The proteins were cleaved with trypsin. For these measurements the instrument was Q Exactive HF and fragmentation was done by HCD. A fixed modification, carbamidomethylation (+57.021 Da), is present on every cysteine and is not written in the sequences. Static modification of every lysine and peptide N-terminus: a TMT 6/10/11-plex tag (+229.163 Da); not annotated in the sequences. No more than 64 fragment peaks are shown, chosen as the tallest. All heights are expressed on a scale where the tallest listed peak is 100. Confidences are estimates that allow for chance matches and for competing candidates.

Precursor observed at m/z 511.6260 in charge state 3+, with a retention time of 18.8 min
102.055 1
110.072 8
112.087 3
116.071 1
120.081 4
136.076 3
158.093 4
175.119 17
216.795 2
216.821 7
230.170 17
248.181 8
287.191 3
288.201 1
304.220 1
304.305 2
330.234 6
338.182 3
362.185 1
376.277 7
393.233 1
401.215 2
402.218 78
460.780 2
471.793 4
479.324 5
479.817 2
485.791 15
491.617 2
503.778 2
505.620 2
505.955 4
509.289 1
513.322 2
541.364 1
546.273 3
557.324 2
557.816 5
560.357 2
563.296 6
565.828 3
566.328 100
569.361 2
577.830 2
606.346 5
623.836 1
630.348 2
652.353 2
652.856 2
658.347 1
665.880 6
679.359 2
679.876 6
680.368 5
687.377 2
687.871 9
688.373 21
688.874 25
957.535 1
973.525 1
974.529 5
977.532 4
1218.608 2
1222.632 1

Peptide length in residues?
The peptide is 10 residues long.

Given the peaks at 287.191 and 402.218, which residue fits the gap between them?
Delta = 115.027; match: aspartate (D) (residue mass 115.027).

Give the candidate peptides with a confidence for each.
GDPNKPSGFR
How sure: confident

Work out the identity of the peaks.
ion	m/z
Imm-R-NH3	112.087
Imm-F	120.081
y1-NH3	158.093
y1	175.119
tag ion	230.170
b1	287.191
y3-NH3	362.185
b2	402.218
y6 2+	460.780
b5 2+	485.791
prec-H2O 3+	505.620
prec-NH3 3+	505.955
y7-NH3 2+	509.289
y5-NH3	546.273
y8-H2O 2+	557.324
y8-NH3 2+	557.816
y5	563.296
y8 2+	566.328
internal PNK	569.361
b7 2+	577.830
b8 2+	606.346
y9 2+	623.836
b9 2+	679.876

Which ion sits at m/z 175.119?
m/z: 175.119 | Ion: y1 | Description: the last residue (R), charge 1+

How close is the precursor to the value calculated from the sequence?
Referenced to the computed m/z of 511.6244, the error is +3.2 ppm.

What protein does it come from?
PDZ and LIM domain protein 1 (Pdlim1, P52944), residues 227 to 236.

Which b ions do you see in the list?
b1, b2, b5, b7, b8 and b9.